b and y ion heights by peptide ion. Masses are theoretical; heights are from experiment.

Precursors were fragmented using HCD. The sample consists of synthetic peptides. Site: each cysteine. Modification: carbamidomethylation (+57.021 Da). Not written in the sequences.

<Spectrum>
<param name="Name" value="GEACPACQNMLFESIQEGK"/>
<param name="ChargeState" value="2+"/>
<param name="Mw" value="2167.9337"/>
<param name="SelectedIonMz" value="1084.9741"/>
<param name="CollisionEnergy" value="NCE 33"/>
<Mz>147.11 187.07 204.13 258.11 333.18 418.14 461.24 661.35 937.46 1050.55 1181.59 1295.63 1751.81</Mz>
<relInt>72 100 40 67 30 18 31 76 65 29 21 18 26</relInt>
<label>"y1" "b2" "y2" "b3" "y3" "b4" "y4" "y6" "y8" "y9" "y10" "y11" "y15"</label>
</Spectrum>

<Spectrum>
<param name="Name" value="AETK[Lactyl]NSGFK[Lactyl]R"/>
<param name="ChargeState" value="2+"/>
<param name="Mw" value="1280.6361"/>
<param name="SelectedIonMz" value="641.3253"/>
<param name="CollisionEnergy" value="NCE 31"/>
<Mz>175.12 201.09 375.24 454.21 490.76 502.25 522.30 541.29 554.27 579.32 605.81 616.29 666.36 703.33 780.40 907.42 980.52 1081.56 1210.61</Mz>
<relInt>49 53 11 1 5 5 7 22 2 36 1 2 55 2 100 1 34 48 1</relInt>
<label>"y1" "b2" "y2" "b8++" "y7++" "b4" "y3" "y8++" "b9++" "y4" "y9++" "b5" "y5" "b6" "y6" "b8" "y7" "y8" "y9"</label>
</Spectrum>

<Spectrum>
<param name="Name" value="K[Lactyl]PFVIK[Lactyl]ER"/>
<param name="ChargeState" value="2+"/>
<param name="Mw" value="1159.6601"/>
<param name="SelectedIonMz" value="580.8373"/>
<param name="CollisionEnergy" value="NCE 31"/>
<Mz>175.12 298.18 304.16 309.18 358.72 445.24 480.78 493.78 504.28 544.31 617.36 657.40 716.43 863.50 960.55</Mz>
<relInt>36 30 16 3 4 28 55 2 47 23 96 3 57 87 100</relInt>
<label>"y1" "b2" "y2" "y4++" "y5++" "b3" "y7++" "b7++" "y3" "b4" "y4" "b5" "y5" "y6" "y7"</label>
</Spectrum>

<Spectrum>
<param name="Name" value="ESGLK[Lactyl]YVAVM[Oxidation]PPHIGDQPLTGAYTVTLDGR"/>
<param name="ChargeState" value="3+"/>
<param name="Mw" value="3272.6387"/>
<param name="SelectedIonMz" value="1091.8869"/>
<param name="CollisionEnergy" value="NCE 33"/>
<Mz>175.12 217.08 232.14 274.10 347.17 387.19 460.25 561.30 587.30 660.37 750.37 761.42 849.44 920.47 924.48 957.49 995.52 1006.02 1052.54 1054.54 1111.56 1128.06 1153.58 1177.59 1213.11 1262.65 1263.63 1266.67 1344.18 1363.72 1491.78 1606.81 1663.83 1776.91 1913.97</Mz>
<relInt>8 2 48 15 7 6 3 11 11 5 5 9 3 3 11 23 3 9 19 100 2 19 16 6 18 14 11 5 11 31 23 2 31 7 5</relInt>
<label>"y1" "b2" "y2" "b3" "y3" "b4" "y4" "y5" "b5" "y6" "b6" "y7" "b7" "b8" "y8" "y18++" "y9" "y19++" "y10" "y20++" "b20++" "y21++" "y11" "y22++" "y23++" "y24++" "b11" "y12" "y25++" "y13" "y14" "y15" "y16" "y17" "y18"</label>
</Spectrum>

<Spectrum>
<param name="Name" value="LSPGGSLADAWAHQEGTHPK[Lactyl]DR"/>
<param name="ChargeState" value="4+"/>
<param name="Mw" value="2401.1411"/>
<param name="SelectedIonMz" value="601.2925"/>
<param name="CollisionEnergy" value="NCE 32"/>
<Mz>175.12 201.12 290.15 294.16 298.18 362.69 412.22 426.21 441.73 449.88 490.26 499.25 511.91 535.59 570.28 573.93 587.31 597.61 612.34 635.31 638.30 638.81 664.32 674.32 683.32 683.37 696.34 702.33 724.37 734.68 767.36 789.37 798.40 802.88 825.42 860.40 882.44 895.91 952.46 995.97 1011.49 1024.48 1052.99 1139.54 1276.60 1347.64</Mz>
<relInt>45 58 8 32 5 7 13 21 12 5 3 2 7 30 20 10 100 26 9 22 3 53 11 24 33 2 9 38 4 55 24 1 1 29 2 56 20 68 24 1 14 12 21 4 1 1</relInt>
<label>"y1" "b2" "y2" "y4++" "b3" "y5++" "b5" "y10+++" "y7++" "y11+++" "y3" "b6" "y12+++" "y13+++" "y9++" "y14+++" "y4" "y15+++" "b7" "y16+++" "b19+++" "y10++" "y17+++" "y11++" "y18+++" "b8" "b14++" "y19+++" "y5" "y20+++" "y12++" "b16++" "b9" "y13++" "y6" "y14++" "y7" "y15++" "y16++" "y17++" "y8" "y18++" "y19++" "y9" "y10" "y11"</label>
</Spectrum>

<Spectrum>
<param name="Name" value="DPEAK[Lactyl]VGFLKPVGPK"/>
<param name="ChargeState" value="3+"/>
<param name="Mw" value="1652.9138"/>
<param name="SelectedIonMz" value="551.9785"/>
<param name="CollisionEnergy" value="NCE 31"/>
<Mz>147.11 213.09 244.17 301.19 307.15 313.21 342.13 413.17 471.79 497.31 521.33 579.31 613.28 621.38 625.40 656.90 712.35 721.42 738.49 885.56 916.44 942.58 1041.65 1157.62</Mz>
<relInt>43 53 16 14 7 5 28 9 13 32 47 8 7 46 44 100 6 32 7 19 4 66 20 1</relInt>
<label>"y1" "b2" "y2" "y3" "b5++" "y6++" "b3" "b4" "y9++" "y5" "y10++" "b10++" "b5" "y11++" "y6" "y12++" "b6" "y13++" "y7" "y8" "b8" "y9" "y10" "b10"</label>
</Spectrum>

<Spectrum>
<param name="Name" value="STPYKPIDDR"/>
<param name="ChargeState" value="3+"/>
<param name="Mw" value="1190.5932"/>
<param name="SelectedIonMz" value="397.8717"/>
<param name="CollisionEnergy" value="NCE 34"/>
<Mz>175.12 189.09 290.15 308.16 372.21 405.17 518.26 615.31 743.40 906.47</Mz>
<relInt>98 11 50 11 6 17 9 100 19 11</relInt>
<label>"y1" "b2" "y2" "y5++" "y6++" "y3" "y4" "y5" "y6" "y7"</label>
</Spectrum>

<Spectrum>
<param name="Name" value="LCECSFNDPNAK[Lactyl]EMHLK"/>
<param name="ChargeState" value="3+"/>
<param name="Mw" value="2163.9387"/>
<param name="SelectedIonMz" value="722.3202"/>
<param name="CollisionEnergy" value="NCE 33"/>
<Mz>147.11 260.20 397.26 528.30 570.30 657.34 857.45 928.49 1026.43 1042.54 1139.59 1254.61</Mz>
<relInt>100 20 17 17 35 31 29 29 26 23 65 17</relInt>
<label>"y1" "y2" "y3" "y4" "y9++" "y5" "y6" "y7" "y16++" "y8" "y9" "y10"</label>
</Spectrum>

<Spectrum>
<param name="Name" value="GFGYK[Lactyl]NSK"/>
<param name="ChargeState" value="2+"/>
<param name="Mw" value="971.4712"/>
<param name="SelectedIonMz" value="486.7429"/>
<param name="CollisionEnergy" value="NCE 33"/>
<Mz>147.11 205.10 234.14 262.12 313.15 348.19 356.19 384.70 458.23 548.30 711.37 768.39</Mz>
<relInt>13 23 11 8 2 31 6 4 4 47 18 100</relInt>
<label>"y1" "b2" "y2" "b3" "b5++" "y3" "y5++" "y6++" "y7++" "y4" "y5" "y6"</label>
</Spectrum>